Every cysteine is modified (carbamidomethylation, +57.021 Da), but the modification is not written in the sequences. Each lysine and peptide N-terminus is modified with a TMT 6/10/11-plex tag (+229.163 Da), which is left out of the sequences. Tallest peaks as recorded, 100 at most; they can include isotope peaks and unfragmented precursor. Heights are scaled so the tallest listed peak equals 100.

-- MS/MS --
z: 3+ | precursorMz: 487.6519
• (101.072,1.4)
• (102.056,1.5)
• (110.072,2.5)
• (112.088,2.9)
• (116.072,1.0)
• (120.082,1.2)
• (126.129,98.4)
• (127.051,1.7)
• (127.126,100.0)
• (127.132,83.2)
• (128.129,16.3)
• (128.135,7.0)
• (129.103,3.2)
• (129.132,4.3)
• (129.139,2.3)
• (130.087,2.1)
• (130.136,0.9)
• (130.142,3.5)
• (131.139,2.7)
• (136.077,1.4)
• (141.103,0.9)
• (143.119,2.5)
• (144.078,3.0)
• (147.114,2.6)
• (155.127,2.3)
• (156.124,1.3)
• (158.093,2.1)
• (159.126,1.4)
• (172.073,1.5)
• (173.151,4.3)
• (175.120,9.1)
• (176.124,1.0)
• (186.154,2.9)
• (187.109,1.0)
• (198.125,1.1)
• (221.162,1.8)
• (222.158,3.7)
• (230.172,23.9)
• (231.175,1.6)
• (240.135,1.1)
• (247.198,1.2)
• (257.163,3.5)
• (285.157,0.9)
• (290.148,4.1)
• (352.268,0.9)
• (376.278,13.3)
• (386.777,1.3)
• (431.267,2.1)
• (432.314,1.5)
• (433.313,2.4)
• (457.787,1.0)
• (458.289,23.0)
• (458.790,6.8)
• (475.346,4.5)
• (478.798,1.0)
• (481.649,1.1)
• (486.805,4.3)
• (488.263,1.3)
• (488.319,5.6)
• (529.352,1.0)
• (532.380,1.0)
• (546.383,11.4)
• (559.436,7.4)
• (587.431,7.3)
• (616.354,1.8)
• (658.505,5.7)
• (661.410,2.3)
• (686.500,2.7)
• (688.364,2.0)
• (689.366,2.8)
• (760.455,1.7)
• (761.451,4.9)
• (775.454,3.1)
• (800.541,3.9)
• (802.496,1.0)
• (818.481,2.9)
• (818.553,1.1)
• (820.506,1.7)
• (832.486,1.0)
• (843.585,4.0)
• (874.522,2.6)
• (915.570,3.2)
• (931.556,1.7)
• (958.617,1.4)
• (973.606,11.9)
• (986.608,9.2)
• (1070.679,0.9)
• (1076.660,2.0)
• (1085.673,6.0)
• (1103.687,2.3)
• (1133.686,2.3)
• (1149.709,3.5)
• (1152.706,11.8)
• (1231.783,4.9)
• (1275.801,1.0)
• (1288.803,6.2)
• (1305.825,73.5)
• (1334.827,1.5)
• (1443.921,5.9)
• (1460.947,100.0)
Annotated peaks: 126.13 reporter ion; 127.13 reporter ion; 127.13 reporter ion; 128.13 reporter ion; 128.14 reporter ion; 129.13 reporter ion; 129.14 reporter ion; 130.14 reporter ion; 130.14 reporter ion; 131.14 reporter ion; 230.17 tag ion; 231.18 tag ion isotope; 376.28 y1+; 458.29 b4++; 458.79 b4++ isotope; 475.35 y2+; 481.65 prec-H2O+++; 529.35 y3-NH3+; 546.38 y3+; 559.44 a1+; 587.43 b1+; 658.51 a2+; 661.41 y4+; 686.50 b2+; 775.45 y5+; 800.54 b3+; 874.52 y6+; 915.57 b4+; 958.62 a5+; 986.61 b5+; 1085.67 b6+; 1460.95 prec+
Call: KVNDAVK
Estimated probability: 0.99
Not ruled out: none found
Modifications: only the fixed ones
Chemical formula: C57[13C]12H120N13[15N]3O17
Bond coverage: 6 of 6
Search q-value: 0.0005
Taxon: Cupriavidus necator
Residues whose order the peaks leave open: none

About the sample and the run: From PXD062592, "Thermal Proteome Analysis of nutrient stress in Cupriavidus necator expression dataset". Organism of origin: Cupriavidus necator H16. Recorded for this sample: strain: H16; material: cells. Digestion was done with trypsin. Acquisition was done on Q Exactive. Fragment peaks have been charge-reduced to 1+ wherever their charge could be determined.